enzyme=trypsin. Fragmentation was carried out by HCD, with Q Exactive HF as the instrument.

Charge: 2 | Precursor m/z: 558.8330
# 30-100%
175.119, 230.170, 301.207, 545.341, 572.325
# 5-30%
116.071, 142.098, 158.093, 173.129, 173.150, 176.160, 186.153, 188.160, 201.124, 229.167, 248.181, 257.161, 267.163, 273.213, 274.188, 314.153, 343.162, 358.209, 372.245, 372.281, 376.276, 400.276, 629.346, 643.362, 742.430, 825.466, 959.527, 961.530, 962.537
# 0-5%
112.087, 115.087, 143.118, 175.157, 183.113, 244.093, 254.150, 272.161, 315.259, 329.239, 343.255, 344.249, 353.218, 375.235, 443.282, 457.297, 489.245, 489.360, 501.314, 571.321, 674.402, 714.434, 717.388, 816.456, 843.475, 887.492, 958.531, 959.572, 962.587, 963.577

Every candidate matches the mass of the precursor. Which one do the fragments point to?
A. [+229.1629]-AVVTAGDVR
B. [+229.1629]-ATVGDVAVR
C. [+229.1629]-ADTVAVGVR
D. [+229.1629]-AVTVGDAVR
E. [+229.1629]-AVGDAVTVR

E, that is, [+229.1629]-AVGDAVTVR. Matched fragment ions of the b and y series: 7 for A, 7 for B, 6 for C, 8 for D and 13 for E.

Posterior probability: 0.99
Peak labels: 175.119: y1, 274.188: y2, 375.235: y3, 545.341: y5, 717.388: y7, 816.456: y8, 301.207: b1, 400.276: b2, 457.297: b3, 572.325: b4, 643.362: b5, 742.430: b6, 843.475: b7, 158.093: y1-NH3, 257.161: y2-NH3, 358.209: y3-NH3, 825.466: b7-H2O, 273.213: a1, 372.281: a2, 714.434: a6, 173.129: int VT-CO, 183.113: int VT-H2O, 201.124: int VT, 244.093: int GDA, 254.150: int AVT-H2O, 272.161: int AVT, 343.162: int VGDA, 112.087: Imm-R-NH3, 230.170: intact tag